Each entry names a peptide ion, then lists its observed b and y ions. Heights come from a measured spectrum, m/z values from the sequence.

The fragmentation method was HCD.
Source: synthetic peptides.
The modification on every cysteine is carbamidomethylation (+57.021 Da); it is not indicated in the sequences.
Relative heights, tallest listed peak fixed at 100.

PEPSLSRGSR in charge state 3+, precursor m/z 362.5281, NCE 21
227.103; I=12 "b2" / 381.714; I=1 "y7(2+)" / 430.241; I=100 "y8(2+)" / 494.762; I=10 "y9(2+)"

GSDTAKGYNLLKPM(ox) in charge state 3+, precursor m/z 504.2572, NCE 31
145.061; I=22 "b2" / 166.053; I=3 "y1" / 252.646; I=3 "y4(2+)" / 260.088; I=4 "b3" / 263.106; I=100 "y2" / 309.188; I=3 "y5(2+)" / 361.135; I=3 "b4" / 391.201; I=31 "y3" /
504.285; I=76 "y4" / 540.299; I=16 "y9(2+)" / 575.818; I=17 "y10(2+)" / 617.369; I=19 "y5" / 626.342; I=21 "y11(2+)" / 683.855; I=31 "y12(2+)" / 731.412; I=9 "y6" / 780.352; I=5 "b8" /
894.395; I=14 "b9" / 951.497; I=8 "y8"

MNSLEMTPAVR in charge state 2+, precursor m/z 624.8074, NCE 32
175.119; I=19 "y1" / 246.091; I=49 "b2" / 274.187; I=2 "y2" / 333.123; I=35 "b3" / 345.224; I=2 "y3" / 442.277; I=43 "y4" / 446.207; I=2 "b4" / 543.325; I=37 "y5" /
575.249; I=3 "b5" / 674.365; I=72 "y6" / 803.408; I=100 "y7" / 916.492; I=31 "y8" / 1003.524; I=55 "y9" / 1117.567; I=10 "y10"

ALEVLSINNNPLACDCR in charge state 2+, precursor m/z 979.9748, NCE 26
175.119; I=5 "y1" / 185.128; I=16 "b2" / 314.171; I=44 "b3" / 335.150; I=21 "y2" / 413.239; I=48 "b4" / 450.177; I=15 "y3" / 526.324; I=27 "b5" / 610.207; I=43 "y4" /
613.356; I=16 "b6" / 681.244; I=39 "y5" / 717.317; I=4 "y12(2+)" / 726.440; I=5 "b7" / 773.859; I=10 "y13(2+)" / 794.328; I=5 "y6" / 823.393; I=10 "y14(2+)" / 840.483; I=2 "b8" /
887.914; I=3 "y15(2+)" / 891.381; I=86 "y7" / 954.525; I=6 "b9" / 1005.424; I=30 "y8" / 1068.568; I=14 "b10" / 1119.467; I=28 "y9" / 1233.510; I=100 "y10" / 1278.705; I=2 "b12" /
1346.594; I=32 "y11" / 1349.742; I=4 "b13" / 1433.626; I=91 "y12" / 1546.710; I=34 "y13" / 1645.778; I=2 "y14"

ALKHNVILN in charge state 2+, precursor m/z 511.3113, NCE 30
133.061; I=88 "y1" / 185.128; I=11 "b2" / 246.145; I=89 "y2" / 332.200; I=46 "b6(2+)" / 359.229; I=7 "y3" / 388.742; I=98 "b7(2+)" / 419.251; I=6 "y7(2+)" / 445.285; I=58 "b8(2+)" /
475.793; I=6 "y8(2+)" / 564.325; I=15 "b5" / 663.394; I=61 "b6" / 709.399; I=5 "y6" / 776.478; I=100 "b7" / 837.494; I=10 "y7" / 889.562; I=29 "b8"

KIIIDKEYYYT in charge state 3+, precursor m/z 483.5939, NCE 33
120.066; I=100 "y1" / 242.186; I=11 "b2" / 283.129; I=11 "y2" / 355.270; I=21 "b3" / 420.763; I=2 "b7(2+)" / 468.354; I=10 "b4" / 502.295; I=10 "b8(2+)" / 583.381; I=9 "b5" /
583.826; I=5 "b9(2+)" / 604.298; I=2 "y9(2+)" / 711.476; I=2 "b6" / 840.519; I=3 "b7" / 1003.582; I=7 "b8" / 1166.646; I=3 "b9"

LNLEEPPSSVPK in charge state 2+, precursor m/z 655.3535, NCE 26
228.134; I=58 "b2" / 244.166; I=21 "y2" / 341.218; I=16 "b3" / 343.234; I=2 "y3" / 356.205; I=3 "y7(2+)" / 430.266; I=1 "y4" / 470.261; I=11 "b4" / 541.790; I=5 "y10(2+)" /
598.812; I=2 "y11(2+)" / 599.304; I=10 "b5" / 614.351; I=5 "y6" / 711.404; I=100 "y7" / 840.446; I=39 "y8" / 969.489; I=35 "y9" / 1066.542; I=6 "b10" / 1082.573; I=31 "y10" /
1196.616; I=2 "y11"

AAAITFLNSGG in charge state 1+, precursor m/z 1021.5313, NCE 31
143.081; I=16 "b2" / 214.119; I=62 "b3" / 220.093; I=11 "y3" / 327.203; I=42 "b4" / 334.136; I=27 "y4" / 428.250; I=37 "b5" / 447.220; I=14 "y5" / 575.319; I=100 "b6" /
594.288; I=17 "y6" / 688.403; I=38 "b7" / 889.478; I=9 "b9"

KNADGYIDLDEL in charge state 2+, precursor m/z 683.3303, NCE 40
132.102; I=94 "y1" / 314.182; I=20 "b3" / 429.209; I=60 "b4" / 439.206; I=4 "b8(2+)" / 486.231; I=23 "b5" / 604.282; I=16 "y5" / 649.294; I=100 "b6" / 717.367; I=16 "y6" /
762.378; I=33 "b7" / 877.405; I=97 "b8" / 990.489; I=6 "b9" / 1105.516; I=16 "b10"

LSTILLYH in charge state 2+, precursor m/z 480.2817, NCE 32
156.077; I=100 "y1" / 201.123; I=19 "b2" / 302.171; I=6 "b3" / 319.140; I=73 "y2" / 415.255; I=10 "b4" / 432.224; I=40 "y3" / 545.308; I=52 "y4" / 658.392; I=15 "y5" /
759.440; I=20 "y6" / 846.472; I=14 "y7"

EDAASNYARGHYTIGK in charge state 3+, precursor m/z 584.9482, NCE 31
147.113; I=13 "y1" / 204.134; I=34 "y2" / 245.077; I=18 "b2" / 316.114; I=7 "b3" / 317.218; I=15 "y3" / 418.266; I=14 "y4" / 466.259; I=3 "y8(2+)" / 501.778; I=10 "y9(2+)" /
581.329; I=10 "y5" / 583.309; I=20 "y10(2+)" / 586.758; I=1 "b11(2+)" / 640.331; I=32 "y11(2+)" / 683.847; I=100 "y12(2+)" / 718.388; I=2 "y6" / 719.365; I=53 "y13(2+)" / 754.884; I=41 "y14(2+)" /
775.410; I=3 "y7" / 803.866; I=2 "b15(2+)" / 812.397; I=12 "y15(2+)" / 1165.611; I=1 "y10"

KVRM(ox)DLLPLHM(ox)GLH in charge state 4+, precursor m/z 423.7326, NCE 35
156.077; I=100 "y1" / 266.157; I=1 "b4(2+)" / 269.161; I=8 "y2" / 274.143; I=9 "y7(3+)" / 305.642; I=16 "y5(2+)" / 323.671; I=11 "b5(2+)" / 326.182; I=20 "y3" / 362.184; I=5 "y6(2+)" /
380.213; I=14 "b6(2+)" / 410.710; I=26 "y7(2+)" / 436.755; I=18 "b7(2+)" / 467.252; I=4 "y8(2+)" / 473.218; I=18 "y4" / 485.281; I=13 "b8(2+)" / 521.943; I=2 "y13(3+)" / 541.823; I=6 "b9(2+)" /
610.277; I=14 "y5" / 646.334; I=4 "b5" / 723.361; I=4 "y6" / 759.418; I=3 "b6" / 820.413; I=10 "y7" / 872.502; I=5 "b7"